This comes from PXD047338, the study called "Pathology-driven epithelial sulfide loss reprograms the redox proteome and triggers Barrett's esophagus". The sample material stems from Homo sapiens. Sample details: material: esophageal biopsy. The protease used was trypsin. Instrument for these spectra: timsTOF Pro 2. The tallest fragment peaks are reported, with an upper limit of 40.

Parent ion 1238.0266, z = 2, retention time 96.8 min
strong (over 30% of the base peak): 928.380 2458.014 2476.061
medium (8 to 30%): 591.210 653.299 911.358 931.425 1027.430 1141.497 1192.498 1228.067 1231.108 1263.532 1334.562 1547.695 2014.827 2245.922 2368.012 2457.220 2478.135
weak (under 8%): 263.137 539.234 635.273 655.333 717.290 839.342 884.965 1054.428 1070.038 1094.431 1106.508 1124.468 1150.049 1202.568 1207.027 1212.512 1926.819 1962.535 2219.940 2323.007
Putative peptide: VYINYYDM[+15.9949]NAANVGW[+31.9898]NNSTFA
Est. probability: 40%
Peak assignments: 263.137 -> b2, 635.273 -> y6-H2O, 653.299 -> y6, 911.358 -> y8-NH3, 928.380 -> y8, 931.425 -> b7, 1027.430 -> y9, 1124.468 -> y10-NH3, 1141.497 -> y10, 1192.498 -> b9, 1212.512 -> y11, 1263.532 -> b10, 1334.562 -> b11, 1547.695 -> b13, 2368.012 -> b20-H2O